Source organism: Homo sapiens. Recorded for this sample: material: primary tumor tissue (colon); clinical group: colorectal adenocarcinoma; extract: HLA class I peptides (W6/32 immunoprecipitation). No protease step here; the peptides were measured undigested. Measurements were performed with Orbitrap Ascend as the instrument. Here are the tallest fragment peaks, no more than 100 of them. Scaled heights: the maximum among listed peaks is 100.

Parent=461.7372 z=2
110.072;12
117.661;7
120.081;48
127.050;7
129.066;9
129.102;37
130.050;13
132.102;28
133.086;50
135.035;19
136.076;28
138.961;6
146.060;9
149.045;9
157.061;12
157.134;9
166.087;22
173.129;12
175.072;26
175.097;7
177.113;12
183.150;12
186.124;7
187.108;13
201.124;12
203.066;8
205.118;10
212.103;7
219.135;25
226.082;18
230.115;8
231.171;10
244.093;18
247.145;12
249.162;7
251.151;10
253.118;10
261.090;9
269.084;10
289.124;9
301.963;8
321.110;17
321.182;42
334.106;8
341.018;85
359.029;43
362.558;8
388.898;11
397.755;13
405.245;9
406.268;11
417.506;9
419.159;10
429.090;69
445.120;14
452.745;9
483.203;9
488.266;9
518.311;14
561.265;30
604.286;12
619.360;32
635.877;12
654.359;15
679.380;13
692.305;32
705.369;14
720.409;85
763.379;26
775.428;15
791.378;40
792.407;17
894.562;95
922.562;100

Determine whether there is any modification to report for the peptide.
No modifications to list.

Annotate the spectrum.
132.102 = y1, 175.072 = a2, 203.066 = b2, 231.171 = y2, 488.266 = internal-TRMV, 518.311 = y4, 561.265 = b5, 619.360 = y5, 692.305 = b6, 720.409 = y6, 763.379 = a7, 791.378 = b7

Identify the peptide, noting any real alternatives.
DSTTRMVL, almost certain

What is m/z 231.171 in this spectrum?
You are looking at y2 at m/z 231.171, which corresponds to the last 2 residues (VL), charge 1+.

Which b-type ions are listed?
b2, b5, b6 and b7.

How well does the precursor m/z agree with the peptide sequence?
The theoretical value, m/z 461.7368, yields a relative error of +1.0 ppm.

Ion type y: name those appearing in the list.
y1, y2, y4, y5 and y6.